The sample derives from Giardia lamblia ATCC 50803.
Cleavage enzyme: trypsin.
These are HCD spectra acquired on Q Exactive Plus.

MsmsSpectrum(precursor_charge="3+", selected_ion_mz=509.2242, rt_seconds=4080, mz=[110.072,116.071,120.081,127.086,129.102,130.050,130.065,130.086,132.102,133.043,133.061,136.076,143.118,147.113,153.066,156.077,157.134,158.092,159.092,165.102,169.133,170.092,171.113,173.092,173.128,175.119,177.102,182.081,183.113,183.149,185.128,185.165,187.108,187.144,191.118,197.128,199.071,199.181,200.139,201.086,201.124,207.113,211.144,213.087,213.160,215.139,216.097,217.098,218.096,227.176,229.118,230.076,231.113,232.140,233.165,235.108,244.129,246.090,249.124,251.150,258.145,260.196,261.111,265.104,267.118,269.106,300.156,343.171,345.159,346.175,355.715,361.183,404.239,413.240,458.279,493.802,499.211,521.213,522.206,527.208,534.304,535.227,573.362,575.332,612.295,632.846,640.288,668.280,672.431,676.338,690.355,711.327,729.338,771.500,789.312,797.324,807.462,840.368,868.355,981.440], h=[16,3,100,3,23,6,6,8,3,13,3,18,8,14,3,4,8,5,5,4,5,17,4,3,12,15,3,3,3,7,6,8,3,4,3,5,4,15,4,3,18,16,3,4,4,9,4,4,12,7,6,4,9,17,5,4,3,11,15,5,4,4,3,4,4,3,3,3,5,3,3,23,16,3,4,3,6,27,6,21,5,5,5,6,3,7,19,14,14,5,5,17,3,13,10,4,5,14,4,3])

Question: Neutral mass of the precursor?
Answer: (m/z − 1.00728) × 3 = 1524.651 Da.

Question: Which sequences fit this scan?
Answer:
1. EFMHLAEFC[Carbamidomethyl]EGR	99%

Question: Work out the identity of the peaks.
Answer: 120.081 -> imm F, 521.213 -> y4, 361.183 -> y3, 527.208 -> b4-H2O, 640.288 -> b5-H2O, 232.140 -> y2, 711.327 -> b6-H2O, 110.072 -> imm H, 249.124 -> a2, 175.119 -> y1, 840.368 -> b7-H2O, 668.280 -> y5, 133.043 -> imm C(cam), 158.092 -> y1-NH3, 797.324 -> y6, 868.355 -> y7, 981.440 -> y8, 343.171 -> y3-H2O, 261.111 -> y4++, 729.338 -> b6

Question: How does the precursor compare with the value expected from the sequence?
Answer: Error in ppm: +1.2 (calculated m/z 509.2236).

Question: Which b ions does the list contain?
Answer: b6.

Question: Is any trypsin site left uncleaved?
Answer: Zero missed sites.